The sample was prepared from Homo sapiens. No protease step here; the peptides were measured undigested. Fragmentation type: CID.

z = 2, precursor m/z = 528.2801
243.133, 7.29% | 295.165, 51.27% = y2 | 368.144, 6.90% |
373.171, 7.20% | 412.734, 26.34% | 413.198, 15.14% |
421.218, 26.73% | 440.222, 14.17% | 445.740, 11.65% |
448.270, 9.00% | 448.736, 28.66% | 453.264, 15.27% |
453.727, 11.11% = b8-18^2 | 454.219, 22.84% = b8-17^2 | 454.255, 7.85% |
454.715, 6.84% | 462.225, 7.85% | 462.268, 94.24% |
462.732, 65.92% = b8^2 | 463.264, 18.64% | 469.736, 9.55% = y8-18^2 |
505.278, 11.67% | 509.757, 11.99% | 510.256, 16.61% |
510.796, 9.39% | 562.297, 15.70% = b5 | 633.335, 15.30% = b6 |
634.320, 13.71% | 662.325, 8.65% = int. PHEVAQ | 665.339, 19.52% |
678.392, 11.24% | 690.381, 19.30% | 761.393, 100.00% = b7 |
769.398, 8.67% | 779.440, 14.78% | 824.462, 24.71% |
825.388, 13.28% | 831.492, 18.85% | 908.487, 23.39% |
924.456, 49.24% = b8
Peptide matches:
1) VPHEVAQYI [very high, 98%]
Mods: none
Calculated monoisotopic mass: 1054.5447 Da
Precursor mass error: +0.9 ppm
Share of listed intensity explained: 40%
Cleavages seen: 4 of 8
Source protein: Ras association domain-containing protein 4 (RASSF4, Q9H2L5)
Position in protein: 266-274
Stretches of unproven order: V1-V5